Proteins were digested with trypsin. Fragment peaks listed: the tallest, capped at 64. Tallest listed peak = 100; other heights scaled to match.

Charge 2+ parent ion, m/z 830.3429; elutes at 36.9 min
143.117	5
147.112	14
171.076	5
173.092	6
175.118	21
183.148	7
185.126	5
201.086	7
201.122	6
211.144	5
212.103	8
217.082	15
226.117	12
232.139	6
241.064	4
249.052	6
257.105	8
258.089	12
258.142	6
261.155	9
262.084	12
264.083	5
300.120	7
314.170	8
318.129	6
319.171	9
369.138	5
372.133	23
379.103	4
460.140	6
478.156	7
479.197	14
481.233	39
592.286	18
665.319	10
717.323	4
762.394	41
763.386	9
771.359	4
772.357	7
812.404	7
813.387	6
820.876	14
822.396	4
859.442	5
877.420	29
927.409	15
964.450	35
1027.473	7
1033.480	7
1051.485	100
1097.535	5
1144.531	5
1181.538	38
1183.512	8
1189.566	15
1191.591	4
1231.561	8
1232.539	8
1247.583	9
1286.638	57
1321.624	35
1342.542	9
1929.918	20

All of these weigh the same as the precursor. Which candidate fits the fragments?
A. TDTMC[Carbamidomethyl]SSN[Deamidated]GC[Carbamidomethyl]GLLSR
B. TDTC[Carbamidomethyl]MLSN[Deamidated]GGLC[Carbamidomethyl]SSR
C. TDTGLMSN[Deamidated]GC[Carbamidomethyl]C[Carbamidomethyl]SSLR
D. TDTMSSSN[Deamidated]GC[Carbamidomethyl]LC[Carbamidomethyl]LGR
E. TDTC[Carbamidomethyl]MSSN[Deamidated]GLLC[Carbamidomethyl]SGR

It's E: TDTC[Carbamidomethyl]MSSN[Deamidated]GLLC[Carbamidomethyl]SGR.

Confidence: 99%
Peak assignments: 175.118 y1, 217.082 b2, 232.139 y2, 300.120 b3-H2O, 318.129 b3, 319.171 y3, 478.156 b4, 479.197 y4, 592.286 y5, 762.394 y7, 877.420 y8, 964.450 y9, 1033.480 y10-H2O, 1051.485 y10, 1342.542 y12